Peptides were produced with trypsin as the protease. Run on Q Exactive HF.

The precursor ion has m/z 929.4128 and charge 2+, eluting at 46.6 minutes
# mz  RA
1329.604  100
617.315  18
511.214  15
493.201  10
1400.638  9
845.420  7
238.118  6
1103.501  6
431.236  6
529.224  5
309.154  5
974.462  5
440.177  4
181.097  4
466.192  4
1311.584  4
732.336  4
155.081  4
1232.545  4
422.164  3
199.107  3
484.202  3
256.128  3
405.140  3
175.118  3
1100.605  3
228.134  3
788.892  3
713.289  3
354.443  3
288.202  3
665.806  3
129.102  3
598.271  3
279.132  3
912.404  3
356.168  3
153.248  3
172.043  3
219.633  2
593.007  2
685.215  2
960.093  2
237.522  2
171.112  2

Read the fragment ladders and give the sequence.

The precursor's neutral mass is 1856.811 Da, given m/z 929.4128 and charge 2+.

y ladder (C-terminus first), start = water + proton (19.018):
y1 175.118: +156.100 = R
y3 431.236: +256.118 = possibly Q + Q
y4 617.315: +186.079 = W
y5 732.336: +115.021 = D
y6 845.420: +113.084 = L/I
y7 974.462: +129.042 = E
y8 1103.501: +129.039 = E
y9 1232.545: +129.044 = E
y10 1329.604: +97.059 = P
y11 1400.638: +71.034 = A
MH+ - last y ion: 457.18 = a gap of unknown composition

The steps fix <457.18>APEEELDW<256.118>R, where a mass stands for residues that they leave open. Any L could be I.

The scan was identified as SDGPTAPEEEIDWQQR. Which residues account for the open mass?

457.18 Da is SDGPT, whose residues add up to 457.181.
256.118 Da is QQ, whose residues add up to 256.117.
Its calculated mass is 1856.818 Da, and the precursor gives 1856.811.

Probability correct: 99%
Ions assigned:
internal GP: 155.081
internal PT-CO: 171.112
y1: 175.118
internal PT-H2O: 181.097
internal PT: 199.107
internal GPT-H2O: 238.118
internal GPT: 256.128
y3: 431.236
b5-H2O: 440.177
b6-H2O: 511.214
b6: 529.224
internal PEEEI: 598.271
y4: 617.315
y5: 732.336
y6: 845.420
y7: 974.462
y8: 1103.501
y9: 1232.545
y10-H2O: 1311.584
y10: 1329.604
y11: 1400.638